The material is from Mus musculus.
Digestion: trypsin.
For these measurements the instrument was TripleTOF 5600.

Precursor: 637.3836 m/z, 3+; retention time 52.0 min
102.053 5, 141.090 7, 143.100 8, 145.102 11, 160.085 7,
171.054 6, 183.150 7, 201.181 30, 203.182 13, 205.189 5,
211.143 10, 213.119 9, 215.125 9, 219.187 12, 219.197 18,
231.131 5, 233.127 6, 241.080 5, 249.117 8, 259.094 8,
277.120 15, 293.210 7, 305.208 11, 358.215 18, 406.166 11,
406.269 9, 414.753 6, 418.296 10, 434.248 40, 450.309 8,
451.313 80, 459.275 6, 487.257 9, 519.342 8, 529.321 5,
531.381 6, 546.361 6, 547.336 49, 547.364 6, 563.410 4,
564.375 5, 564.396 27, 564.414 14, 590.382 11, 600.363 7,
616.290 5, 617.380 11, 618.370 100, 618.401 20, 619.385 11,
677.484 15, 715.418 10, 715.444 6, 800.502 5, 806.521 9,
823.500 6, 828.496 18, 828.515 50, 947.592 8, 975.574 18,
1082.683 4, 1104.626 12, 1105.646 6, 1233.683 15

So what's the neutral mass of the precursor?
1909.129 Da. Working: subtract the proton mass 1.00728 from the m/z, then multiply by 3.

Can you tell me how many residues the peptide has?
It has 11 residues.

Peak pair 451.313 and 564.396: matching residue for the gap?
It works out to 113.083, which fits leucine or isoleucine (L/I) (residue mass 113.084).

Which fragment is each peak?
y1+ +K(itraq8): 451.313
y2+ +I: 564.396
y3+ +L: 677.484
y4+ +E: 806.521
b1+ +(itraq8)-E: 434.248
b2+ +L: 547.336
b3+ +A: 618.370
b4+ +P: 715.418
b5+ +L: 828.515
b6+ +F: 975.574
b7+ +E: 1104.626
b8+ +E: 1233.683
y2-NH3+: 547.364
y5-H2O++: 459.275
b2-H2O+: 529.321
b3-H2O+: 600.363
a2+: 519.342
a3+: 590.382
int(PL): 211.143
int(PLFEE): 616.290
immonium E: 102.053
intact tag: 305.208

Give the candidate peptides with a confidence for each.
(itraq8)-ELAPLFEELIK(itraq8) (0.99)

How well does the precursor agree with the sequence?
The calculated m/z equals 637.3868; accordingly, the error equals -5.0 ppm.

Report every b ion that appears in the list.
b1, b2, b3, b4, b5, b6, b7 and b8.